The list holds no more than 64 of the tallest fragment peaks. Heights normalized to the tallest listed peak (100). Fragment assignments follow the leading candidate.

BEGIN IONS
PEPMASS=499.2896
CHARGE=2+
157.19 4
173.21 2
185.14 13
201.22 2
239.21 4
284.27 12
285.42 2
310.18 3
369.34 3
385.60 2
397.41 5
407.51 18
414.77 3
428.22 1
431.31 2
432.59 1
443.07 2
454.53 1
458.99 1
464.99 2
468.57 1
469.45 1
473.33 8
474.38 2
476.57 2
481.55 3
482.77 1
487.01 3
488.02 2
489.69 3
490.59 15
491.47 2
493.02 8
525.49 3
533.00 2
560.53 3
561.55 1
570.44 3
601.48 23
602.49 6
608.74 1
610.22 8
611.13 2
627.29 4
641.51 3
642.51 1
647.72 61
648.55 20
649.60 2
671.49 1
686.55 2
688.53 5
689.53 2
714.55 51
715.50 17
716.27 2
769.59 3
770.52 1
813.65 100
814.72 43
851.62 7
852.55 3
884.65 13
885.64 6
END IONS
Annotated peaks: 310.18 y2 +YK; 473.33 y3 +Y; 601.48 y4 +Q; 714.55 y5 +L; 813.65 y6 +V; 407.51 y6^2; 884.65 y7 +A; 185.14 b2 +LA; 284.27 b3 +V; 397.41 b4 +L; 525.49 b5 +Q; 688.53 b6 +Y; 851.62 b7 +Y; 157.19 a2; 490.59 parent-H2O^2; 474.38 y3 M+1; 602.49 y4 M+1; 689.53 b6 M+1; 715.50 y5 M+1; 814.72 y6 M+1; 852.55 b7 M+1; 885.64 y7 M+1
Leading candidate: LAVLQYYK, near certain, 99%
Molecular formula: C49H76N10O12 | Intensity explained: 67% | Backbone bonds with an ion: 7 of 7 | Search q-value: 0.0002 | Taxon: Selaginella moellendorffii | Order not fixed by the main ion series: none

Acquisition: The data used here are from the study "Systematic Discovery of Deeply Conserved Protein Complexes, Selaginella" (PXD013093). Sample origin: Selaginella moellendorffii. Conditions of this sample: run type: fraction series; material: green tissue; extract: native protein extract, size exclusion chromatography; fraction: SEC fraction 06. Digested with trypsin. Instrument: Orbitrap Fusion Lumos. Expect fragment mass errors of up to 0.5 m/z.